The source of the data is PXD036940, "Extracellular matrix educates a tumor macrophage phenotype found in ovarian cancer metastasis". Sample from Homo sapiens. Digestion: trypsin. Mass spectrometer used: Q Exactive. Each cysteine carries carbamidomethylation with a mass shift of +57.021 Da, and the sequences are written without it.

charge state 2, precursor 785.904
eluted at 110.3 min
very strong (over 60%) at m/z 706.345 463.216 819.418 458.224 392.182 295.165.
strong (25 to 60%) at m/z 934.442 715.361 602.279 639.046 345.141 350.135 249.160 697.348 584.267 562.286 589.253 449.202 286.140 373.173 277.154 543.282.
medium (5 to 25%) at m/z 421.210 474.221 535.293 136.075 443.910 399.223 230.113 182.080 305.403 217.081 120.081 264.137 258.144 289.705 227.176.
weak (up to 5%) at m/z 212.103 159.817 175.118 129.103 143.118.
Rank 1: IYDAVSGIDTQIIY - 99%
Modified residues: none
Intensity explained: 66%
Cleavages seen: 9 of 13
Source protein: Laminin subunit alpha-4 (LAMA4, Q16363)
Organism: Homo sapiens
Residues whose order the peaks leave open: I1-Y2, S6-G7, T10-I12
Fragment assignments:
- y_1 +Y, 182.080
- y_2 +I, 295.165
- b_2 +IY, 277.154
- b_3 +D, 392.182
- b_4 +A, 463.216
- b_5 +V, 562.286
- b_7 +SG, 706.345
- b_8 +I, 819.418
- b_9 +D, 934.442
- a_2, 249.160
- internal TQ-H2O, 212.103
- internal DT, 217.081
- internal II, 227.176
- internal TQ, 230.113
- internal AVS, 258.144
- internal DAV, 286.140
- internal DTQ, 345.141
- internal YDA, 350.135
- internal DAVS, 373.173
- internal YDAV, 449.202
- internal IDTQ, 458.224
- imm. Y, 136.075